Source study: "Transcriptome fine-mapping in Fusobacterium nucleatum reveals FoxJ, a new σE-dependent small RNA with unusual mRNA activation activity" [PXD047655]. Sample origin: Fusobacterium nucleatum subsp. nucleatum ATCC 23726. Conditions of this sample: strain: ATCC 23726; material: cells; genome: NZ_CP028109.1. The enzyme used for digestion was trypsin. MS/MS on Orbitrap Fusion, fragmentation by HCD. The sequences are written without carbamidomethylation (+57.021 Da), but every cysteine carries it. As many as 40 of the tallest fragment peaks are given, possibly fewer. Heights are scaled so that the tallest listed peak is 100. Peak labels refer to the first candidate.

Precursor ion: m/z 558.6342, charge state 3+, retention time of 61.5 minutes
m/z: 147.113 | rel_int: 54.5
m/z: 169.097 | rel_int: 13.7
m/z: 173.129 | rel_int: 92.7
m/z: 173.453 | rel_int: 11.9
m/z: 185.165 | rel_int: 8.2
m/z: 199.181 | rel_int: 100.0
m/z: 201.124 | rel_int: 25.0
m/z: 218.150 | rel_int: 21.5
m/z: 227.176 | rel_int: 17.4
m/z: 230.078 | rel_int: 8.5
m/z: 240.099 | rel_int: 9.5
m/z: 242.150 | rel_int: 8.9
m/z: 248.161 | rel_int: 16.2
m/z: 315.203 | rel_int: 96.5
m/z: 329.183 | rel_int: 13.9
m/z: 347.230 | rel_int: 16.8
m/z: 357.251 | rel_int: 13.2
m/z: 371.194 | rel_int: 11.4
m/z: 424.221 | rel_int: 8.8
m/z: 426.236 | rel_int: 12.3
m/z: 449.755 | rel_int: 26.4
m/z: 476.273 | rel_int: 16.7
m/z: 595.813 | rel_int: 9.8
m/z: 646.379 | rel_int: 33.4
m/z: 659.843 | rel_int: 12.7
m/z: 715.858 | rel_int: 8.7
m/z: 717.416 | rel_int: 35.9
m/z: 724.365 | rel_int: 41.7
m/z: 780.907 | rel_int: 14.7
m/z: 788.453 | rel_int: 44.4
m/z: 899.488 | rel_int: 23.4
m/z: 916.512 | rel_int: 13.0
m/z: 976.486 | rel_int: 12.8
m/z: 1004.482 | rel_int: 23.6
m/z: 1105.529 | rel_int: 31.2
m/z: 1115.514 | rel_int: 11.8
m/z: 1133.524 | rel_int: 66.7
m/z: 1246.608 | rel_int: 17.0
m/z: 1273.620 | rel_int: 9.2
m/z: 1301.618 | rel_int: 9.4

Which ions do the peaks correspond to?
199.18 is a2+, 315.20 is y3+, 147.11 is y1+, 724.37 is y12++, 201.12 is y2-NH3+, 218.15 is y2+, 227.18 is b2+, 780.91 is y13++, 169.10 is internal PA, 659.84 is y11++, 426.24 is y4-H2O+, 371.19 is internal IEQ, 595.81 is y10++

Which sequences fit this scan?
LIEQVNRETFEPAK
Probability correct: 99%

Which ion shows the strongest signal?
The identity of the m/z 199.181 peak is a2+: the first 2 residues (LI), charge 1+, minus CO.

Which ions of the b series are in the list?
b2.

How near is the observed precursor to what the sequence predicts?
Error in ppm: +1.4 (calculated m/z 558.6334).

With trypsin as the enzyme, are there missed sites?
The number of missed sites is 1: after R7.